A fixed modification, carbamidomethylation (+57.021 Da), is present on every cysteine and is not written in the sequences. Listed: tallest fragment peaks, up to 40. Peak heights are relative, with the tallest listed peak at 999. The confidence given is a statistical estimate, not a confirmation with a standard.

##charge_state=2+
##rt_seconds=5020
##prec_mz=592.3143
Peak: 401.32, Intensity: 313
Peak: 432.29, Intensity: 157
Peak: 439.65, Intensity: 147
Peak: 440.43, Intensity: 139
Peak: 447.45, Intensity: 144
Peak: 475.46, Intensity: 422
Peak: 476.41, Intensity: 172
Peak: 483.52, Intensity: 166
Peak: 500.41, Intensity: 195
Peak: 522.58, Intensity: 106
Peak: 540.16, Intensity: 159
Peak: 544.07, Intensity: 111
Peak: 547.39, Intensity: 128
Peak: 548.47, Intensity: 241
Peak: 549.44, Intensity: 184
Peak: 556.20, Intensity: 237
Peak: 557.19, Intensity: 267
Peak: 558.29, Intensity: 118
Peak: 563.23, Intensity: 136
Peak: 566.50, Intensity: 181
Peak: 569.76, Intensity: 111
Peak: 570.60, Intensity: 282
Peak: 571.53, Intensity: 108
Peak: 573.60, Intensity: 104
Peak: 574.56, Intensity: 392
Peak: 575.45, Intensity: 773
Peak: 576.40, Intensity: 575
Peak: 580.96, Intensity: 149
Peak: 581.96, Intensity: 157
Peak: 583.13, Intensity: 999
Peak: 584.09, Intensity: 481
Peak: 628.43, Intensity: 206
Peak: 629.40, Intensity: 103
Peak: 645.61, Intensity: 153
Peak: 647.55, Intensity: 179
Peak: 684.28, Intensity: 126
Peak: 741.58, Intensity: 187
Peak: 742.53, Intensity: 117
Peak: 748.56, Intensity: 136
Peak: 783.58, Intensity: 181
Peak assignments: 401.32 -> y_3 | 500.41 -> y_4 | 628.43 -> y_5 | 741.58 -> y_6 | 483.52 -> y_8++ | 783.58 -> b_7 | 583.13 -> p-H2O++ | 629.40 -> y_5 iso1 | 742.53 -> y_6 iso1
Assignment: AFAH[+15.9949]LQVPER
Estimated confidence: 0.65
Runners-up: something else (0.35)

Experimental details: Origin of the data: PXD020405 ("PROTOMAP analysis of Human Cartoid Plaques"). The sample originates from Homo sapiens. Sample details: material: carotid atherosclerotic plaque tissue; clinical group: carotid atherosclerosis; method: SDS-PAGE in-gel tryptic digest, label-free LC-MS/MS; fraction: gel band 1. Digest: trypsin. How were the ions fragmented? By CID. Fragment masses are of low resolution, good to about 0.5 m/z.